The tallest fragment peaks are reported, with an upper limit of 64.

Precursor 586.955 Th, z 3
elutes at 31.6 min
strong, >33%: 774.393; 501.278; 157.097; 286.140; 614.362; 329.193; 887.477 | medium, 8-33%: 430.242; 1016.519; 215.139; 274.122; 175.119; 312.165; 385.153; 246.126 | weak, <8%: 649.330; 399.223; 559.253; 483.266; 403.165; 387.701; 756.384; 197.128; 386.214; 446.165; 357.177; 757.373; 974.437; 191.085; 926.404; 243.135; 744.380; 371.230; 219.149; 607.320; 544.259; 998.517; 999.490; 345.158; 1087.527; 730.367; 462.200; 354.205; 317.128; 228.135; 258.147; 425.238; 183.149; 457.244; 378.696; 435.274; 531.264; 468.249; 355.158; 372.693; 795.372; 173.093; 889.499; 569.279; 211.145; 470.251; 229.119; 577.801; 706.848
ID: SMKDPLLDDHGDFIR
Estimated probability: 90%
Elemental formula: C76H119N21O25S | Monoisotopic mass: 1757.8407 Da | Share of listed intensity explained: 9% | Backbone bonds with an ion: 9 of 14 | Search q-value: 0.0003 | Neutral mass: 1757.843 Da | Specificity: one end was not made by the enzyme
Annotated peaks:
mz,ion
175.119,y1
649.330,y11++
559.253,b5
974.437,y8
191.085,a2
744.380,y6
607.320,y5
544.259,y9++
1087.527,y9
462.200,b4
435.274,y3
372.693,y6++
706.848,y12++

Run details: Species sampled: Homo sapiens. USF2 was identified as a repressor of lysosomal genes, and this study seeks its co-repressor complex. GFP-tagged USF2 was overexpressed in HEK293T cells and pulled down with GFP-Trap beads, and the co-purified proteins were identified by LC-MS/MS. Experimental condition: strain: HEK293T; material: cells; genotype: overexpression of GFP-USF2; treatment: GFP-Trap pull-down (bait GFP-USF2); extract: GFP-Trap eluate. enzyme=trypsin. Run on Orbitrap Exploris 240, fragmented with HCD.